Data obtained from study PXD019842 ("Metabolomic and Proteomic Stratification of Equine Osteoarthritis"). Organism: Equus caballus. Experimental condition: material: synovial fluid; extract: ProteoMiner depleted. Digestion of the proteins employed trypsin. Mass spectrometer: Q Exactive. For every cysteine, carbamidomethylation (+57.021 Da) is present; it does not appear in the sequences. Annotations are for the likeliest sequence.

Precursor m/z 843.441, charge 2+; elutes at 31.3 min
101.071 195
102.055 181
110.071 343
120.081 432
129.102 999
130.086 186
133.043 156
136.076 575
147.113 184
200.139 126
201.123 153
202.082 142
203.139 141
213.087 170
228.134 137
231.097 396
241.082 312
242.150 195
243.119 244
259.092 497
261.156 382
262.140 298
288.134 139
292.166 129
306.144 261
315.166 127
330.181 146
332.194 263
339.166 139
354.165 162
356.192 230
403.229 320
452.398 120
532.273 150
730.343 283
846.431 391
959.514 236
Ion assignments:
147.113 → y(1)+ +K
261.156 → y(2)+ +N
332.194 → y(3)+ +A
403.229 → y(4)+ +A
532.273 → y(5)+ +E
846.431 → y(8)+ +NSL
959.514 → y(9)+ +I
259.092 → b(2)+ +EE
129.102 → y(1)-H2O+
130.086 → y(1)-NH3+
315.166 → y(3)-NH3+
241.082 → b(2)-H2O+
354.165 → b(3)-H2O+
102.055 → a(1)+
231.097 → a(2)+
356.192 → int. LQN
101.071 → Q immonium
Candidate: EELQNLINSLEAANK
Estimated confidence: 99%
Modified residues: none
Theoretical neutral mass: 1684.8632 Da
Share of listed intensity explained: 55%
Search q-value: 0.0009
Precursor neutral mass: 1684.867 Da
Stretches of unproven order: L3-L6, N8-L10